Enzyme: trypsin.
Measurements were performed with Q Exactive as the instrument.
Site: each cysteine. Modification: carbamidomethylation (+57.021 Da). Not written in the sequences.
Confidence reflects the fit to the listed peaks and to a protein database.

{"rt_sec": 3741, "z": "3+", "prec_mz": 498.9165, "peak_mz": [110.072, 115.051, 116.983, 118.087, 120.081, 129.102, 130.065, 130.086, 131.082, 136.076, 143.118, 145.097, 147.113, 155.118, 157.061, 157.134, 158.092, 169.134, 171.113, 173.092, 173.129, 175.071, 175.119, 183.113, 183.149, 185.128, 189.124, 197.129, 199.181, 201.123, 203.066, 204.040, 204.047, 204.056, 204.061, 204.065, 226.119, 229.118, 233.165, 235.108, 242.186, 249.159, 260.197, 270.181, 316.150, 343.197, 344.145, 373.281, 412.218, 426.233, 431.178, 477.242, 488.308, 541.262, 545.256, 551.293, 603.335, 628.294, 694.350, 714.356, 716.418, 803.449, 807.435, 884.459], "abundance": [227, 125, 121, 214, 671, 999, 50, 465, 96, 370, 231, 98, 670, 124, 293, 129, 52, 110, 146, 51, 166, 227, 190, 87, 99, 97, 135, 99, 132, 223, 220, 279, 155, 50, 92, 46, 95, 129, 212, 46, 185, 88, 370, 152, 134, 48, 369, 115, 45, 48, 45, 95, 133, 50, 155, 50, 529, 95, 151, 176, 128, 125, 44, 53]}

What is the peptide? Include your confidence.
SDKVDM[+15.9949]SLDDIIK
Confidence: 99%

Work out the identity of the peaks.
m/z 129.102: y1-H2O
m/z 130.086: y1-NH3
m/z 147.113: y1
m/z 175.071: a2
m/z 203.066: b2
m/z 242.186: y2-H2O
m/z 260.197: y2
m/z 316.150: internal SLD
m/z 343.197: internal DKV
m/z 344.145: internal LDD
m/z 373.281: y3
m/z 412.218: b4-H2O
m/z 431.178: internal SLDD
m/z 488.308: y4
m/z 545.256: b5
m/z 603.335: y5
m/z 628.294: b6-CH4SO
m/z 716.418: y6
m/z 803.449: y7

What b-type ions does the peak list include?
b2 and b5.

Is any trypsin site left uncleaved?
No cut occurred after K3, so the count is 1.